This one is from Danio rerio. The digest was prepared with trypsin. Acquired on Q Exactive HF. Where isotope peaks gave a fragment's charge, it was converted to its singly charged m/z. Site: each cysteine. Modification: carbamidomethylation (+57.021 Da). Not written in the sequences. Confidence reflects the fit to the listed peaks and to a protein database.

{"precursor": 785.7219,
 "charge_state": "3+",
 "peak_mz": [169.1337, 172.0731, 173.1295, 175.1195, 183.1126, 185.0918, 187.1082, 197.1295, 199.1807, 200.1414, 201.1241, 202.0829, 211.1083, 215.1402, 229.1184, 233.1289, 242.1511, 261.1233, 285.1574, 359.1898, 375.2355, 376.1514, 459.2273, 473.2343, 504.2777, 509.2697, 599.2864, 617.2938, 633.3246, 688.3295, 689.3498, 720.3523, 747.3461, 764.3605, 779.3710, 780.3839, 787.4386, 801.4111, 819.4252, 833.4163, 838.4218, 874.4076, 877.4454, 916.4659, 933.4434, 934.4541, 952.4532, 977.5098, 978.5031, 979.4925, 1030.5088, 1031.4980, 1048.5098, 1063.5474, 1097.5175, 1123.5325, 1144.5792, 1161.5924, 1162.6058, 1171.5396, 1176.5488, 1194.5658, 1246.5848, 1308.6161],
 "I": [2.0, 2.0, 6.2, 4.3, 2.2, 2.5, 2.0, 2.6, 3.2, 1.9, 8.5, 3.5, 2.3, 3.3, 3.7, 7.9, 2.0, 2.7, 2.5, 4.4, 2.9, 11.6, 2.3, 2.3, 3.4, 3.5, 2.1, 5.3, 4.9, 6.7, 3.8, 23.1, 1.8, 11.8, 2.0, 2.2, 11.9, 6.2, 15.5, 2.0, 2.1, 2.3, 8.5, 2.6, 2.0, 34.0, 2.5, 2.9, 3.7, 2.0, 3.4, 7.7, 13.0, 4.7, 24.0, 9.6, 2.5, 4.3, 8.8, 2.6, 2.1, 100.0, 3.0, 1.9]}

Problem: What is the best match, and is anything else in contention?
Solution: SPPYTAFLGNLPYDVSEESIR (confidence 0.99)

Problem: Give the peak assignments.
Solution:
ion	m/z
y1	175.1195
y3	375.2355
y4	504.2777
y5	633.3246
y6	720.3523
y7	819.4252
y9	1097.5175
y10	1194.5658
b2	185.0918
b6	617.2938
b7	764.3605
b8	877.4454
b10	1048.5098
b11	1161.5924
y7-H2O	801.4111
y10-H2O	1176.5488
b6-H2O	599.2864
b10-H2O	1030.5088
GN internal	172.0731
SI-CO internal	173.1295
SI-H2O internal	183.1126
VS internal	187.1082
SI internal	201.1241
PY-CO internal	233.1289
PY internal	261.1233
LGN internal	285.1574
PYD internal	376.1514
PPYT internal	459.2273

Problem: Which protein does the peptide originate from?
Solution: Eukaryotic translation initiation factor 4B (eif4bb, F1Q8G3), residues 93 to 113.

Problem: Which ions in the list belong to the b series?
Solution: b2, b6, b7, b8, b10 and b11.

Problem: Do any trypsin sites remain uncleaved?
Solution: None were missed.